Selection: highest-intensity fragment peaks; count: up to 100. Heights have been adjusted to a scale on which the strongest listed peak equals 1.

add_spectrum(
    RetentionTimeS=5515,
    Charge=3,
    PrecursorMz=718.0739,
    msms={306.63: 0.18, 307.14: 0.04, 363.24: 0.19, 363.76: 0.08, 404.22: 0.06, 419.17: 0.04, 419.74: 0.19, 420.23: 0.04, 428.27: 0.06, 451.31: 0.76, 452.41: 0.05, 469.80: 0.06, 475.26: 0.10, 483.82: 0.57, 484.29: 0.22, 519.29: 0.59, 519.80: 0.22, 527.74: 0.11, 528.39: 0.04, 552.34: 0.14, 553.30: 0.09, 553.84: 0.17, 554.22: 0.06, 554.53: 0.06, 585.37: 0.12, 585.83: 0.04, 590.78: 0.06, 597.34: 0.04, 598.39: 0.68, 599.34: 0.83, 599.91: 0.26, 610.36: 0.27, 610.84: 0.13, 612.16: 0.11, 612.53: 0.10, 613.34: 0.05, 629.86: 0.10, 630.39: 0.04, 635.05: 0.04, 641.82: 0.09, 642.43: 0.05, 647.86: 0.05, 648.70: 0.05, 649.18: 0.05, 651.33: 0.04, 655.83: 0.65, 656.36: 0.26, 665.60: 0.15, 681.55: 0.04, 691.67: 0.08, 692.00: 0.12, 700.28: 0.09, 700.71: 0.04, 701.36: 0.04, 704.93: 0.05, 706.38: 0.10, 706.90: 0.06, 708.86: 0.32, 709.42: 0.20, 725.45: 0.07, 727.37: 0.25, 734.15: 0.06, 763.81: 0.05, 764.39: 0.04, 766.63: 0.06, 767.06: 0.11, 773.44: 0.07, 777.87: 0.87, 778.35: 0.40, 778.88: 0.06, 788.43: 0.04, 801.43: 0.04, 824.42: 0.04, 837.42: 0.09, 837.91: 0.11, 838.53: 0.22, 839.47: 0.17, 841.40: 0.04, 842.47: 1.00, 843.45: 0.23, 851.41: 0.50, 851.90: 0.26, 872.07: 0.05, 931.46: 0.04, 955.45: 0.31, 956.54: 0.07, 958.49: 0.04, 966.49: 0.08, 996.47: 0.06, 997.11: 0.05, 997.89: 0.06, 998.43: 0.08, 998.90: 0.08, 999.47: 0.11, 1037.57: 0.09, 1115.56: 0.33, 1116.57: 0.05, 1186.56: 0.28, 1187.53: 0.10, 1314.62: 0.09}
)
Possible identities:
  (tmtpro)-VAHLLQAC(cam)IDEFK(tmtpro) (99%)
Calculated monoisotopic mass: 2151.2007 Da | Mass error: -0.4 ppm | Intensity explained: 59% | Bonds covered: 12 of 12 | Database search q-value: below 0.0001 | From protein: AAA ATPase forming ring-shaped complexes (arc, A0A291Q4L0) | Residues: 522-534 | Species: Streptomyces formicae | Order not shown by the fragments: none
Peak labels: 842.47 -> y4, 777.87 -> b11 2+, 599.34 -> b8 2+, 451.31 -> y1, 598.39 -> y2, 655.83 -> b9 2+, 519.29 -> b7 2+, 483.82 -> b6 2+, 851.41 -> b12 2+, 1115.56 -> y6, 955.45 -> y5, 1186.56 -> y7, 727.37 -> y3, 843.45 -> y4 isotope, 838.53 -> b5, 709.42 -> y3-H2O, 419.74 -> b5 2+, 363.24 -> b4 2+, 306.63 -> b3 2+, 1187.53 -> y7 isotope, 475.26 -> b2, 1037.57 -> b7, 1314.62 -> y8, 725.45 -> b4, 956.54 -> y5 isotope, 404.22 -> b1, 1116.57 -> y6 isotope, 452.41 -> y1 isotope, 824.42 -> y4-H2O

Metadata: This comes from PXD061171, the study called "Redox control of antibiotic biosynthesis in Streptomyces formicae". This one is from Streptomyces formicae. Sample conditions: material: whole-cell biomass; medium: SFM agar; time: 5 days growth. Protease used: trypsin. Instrument: Orbitrap Eclipse; fragmentation: CID. Fragment masses are of low resolution, good to about 0.5 m/z.